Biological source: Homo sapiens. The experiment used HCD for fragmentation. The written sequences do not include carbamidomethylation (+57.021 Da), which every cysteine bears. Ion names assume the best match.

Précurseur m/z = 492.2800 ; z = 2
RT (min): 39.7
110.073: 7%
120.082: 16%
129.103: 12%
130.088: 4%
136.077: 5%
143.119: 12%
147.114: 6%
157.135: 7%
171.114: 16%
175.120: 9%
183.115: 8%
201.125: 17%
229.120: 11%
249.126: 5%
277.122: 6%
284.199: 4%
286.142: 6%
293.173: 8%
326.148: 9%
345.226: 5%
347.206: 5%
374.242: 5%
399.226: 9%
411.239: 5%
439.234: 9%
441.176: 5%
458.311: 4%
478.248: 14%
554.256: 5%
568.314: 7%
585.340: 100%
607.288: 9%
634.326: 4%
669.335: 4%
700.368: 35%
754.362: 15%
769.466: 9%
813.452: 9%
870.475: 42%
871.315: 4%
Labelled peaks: [(147.114, "y1 +K"), (374.242, "y3 +NI"), (585.340, "y5 +PN"), (293.173, "y5^2+"), (700.368, "y6 +D"), (813.452, "y7 +I"), (870.475, "y8 +G"), (171.114, "b2 +LG"), (284.199, "b3 +I"), (399.226, "b4 +D"), (129.103, "y1-H2O"), (130.088, "y1-NH3"), (568.314, "y5-NH3"), (143.119, "a2"), (201.125, "internal ID-CO"), (229.120, "internal ID"), (286.142, "internal GID"), (326.148, "internal PNN"), (439.234, "internal PNNI"), (441.176, "internal DPNN")]
Rank 1: LGIDPNNIK [probable]
PTMs: none; Theoretical neutral mass: 982.5447 Da; Precursor mass error: +0.7 ppm; Organism: Homo sapiens; Precursor neutral mass: 982.545 Da; Order not shown by the fragments: P5-N6, N7-I8